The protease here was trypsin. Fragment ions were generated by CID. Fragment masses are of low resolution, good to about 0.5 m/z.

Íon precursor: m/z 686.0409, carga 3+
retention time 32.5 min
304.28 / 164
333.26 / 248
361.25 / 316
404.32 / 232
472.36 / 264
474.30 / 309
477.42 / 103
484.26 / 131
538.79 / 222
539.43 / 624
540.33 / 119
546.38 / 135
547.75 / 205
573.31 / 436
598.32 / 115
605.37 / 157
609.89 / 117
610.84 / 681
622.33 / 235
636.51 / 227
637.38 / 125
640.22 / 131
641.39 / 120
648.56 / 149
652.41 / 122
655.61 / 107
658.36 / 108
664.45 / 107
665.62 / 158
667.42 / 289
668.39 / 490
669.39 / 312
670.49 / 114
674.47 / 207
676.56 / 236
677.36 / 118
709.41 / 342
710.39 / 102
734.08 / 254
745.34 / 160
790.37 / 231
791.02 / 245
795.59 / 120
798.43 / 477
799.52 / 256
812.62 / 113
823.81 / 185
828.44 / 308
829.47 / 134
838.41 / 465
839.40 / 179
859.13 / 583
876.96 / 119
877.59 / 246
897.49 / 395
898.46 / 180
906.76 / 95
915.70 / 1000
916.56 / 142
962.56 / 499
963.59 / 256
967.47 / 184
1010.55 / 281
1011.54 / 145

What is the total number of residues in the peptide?
Length: 16 residues.

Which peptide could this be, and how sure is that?
IILHLKEDQKEYLEER
ID confidence: 99%
Could also be: none close

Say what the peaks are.
y14²⁺ (915.70); y14³⁺ (610.84); y13²⁺ (859.13); b8 (962.56); y6 (838.41); y13³⁺ (573.31); y5 (709.41); b8 isotope (963.59); y11²⁺ (734.08); y12²⁺ (790.37); b11²⁺ (674.47); y8²⁺ (547.75); y6 isotope (839.40); y2 (304.28); y9²⁺ (605.37); y4 (546.38); b14²⁺ (876.96); b10²⁺ (609.89); b13²⁺ (812.62); b4 (477.42); y5 isotope (710.39)

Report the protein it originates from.
Histidine kinase/HSP90-like ATPase domain-containing protein (CHLRE_09g386750v5, A8J1U1), residues 177 to 192.

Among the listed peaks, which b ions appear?
b4, b8, b10, b11, b13 and b14.